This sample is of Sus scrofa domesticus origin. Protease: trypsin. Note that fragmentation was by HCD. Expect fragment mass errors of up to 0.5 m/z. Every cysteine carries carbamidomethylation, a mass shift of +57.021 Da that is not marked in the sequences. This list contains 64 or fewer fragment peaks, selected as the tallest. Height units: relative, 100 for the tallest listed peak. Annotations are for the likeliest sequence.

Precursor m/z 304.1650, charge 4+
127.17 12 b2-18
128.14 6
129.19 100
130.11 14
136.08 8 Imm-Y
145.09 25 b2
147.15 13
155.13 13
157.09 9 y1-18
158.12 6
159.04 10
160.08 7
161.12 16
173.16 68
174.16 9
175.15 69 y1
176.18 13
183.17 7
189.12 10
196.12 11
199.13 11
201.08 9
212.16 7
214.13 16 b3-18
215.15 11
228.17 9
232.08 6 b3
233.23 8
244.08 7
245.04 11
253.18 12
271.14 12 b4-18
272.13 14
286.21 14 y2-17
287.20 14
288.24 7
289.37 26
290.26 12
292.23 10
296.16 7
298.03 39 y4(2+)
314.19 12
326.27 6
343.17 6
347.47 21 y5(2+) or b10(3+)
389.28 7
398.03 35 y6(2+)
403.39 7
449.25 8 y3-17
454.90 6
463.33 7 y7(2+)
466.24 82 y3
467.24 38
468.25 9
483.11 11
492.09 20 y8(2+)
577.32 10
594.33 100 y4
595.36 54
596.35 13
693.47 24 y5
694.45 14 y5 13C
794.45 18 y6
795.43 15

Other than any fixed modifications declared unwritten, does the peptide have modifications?
Modifications to report: none.

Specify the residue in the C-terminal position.
Residue: arginine (R).

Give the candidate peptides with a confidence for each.
1) GSSGMTVKYKR [0.99]

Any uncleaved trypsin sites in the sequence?
2, on the C-terminal side of K8 and K10.

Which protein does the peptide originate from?
Major seminal plasma glycoprotein PSP-I (P35495), residues 104 to 114; it is shared, with other genes numbering 3.

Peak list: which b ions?
b2 and b3.

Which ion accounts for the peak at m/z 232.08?
mz=232.08; ion=b3; description=the first 3 residues (GSS), charge 1+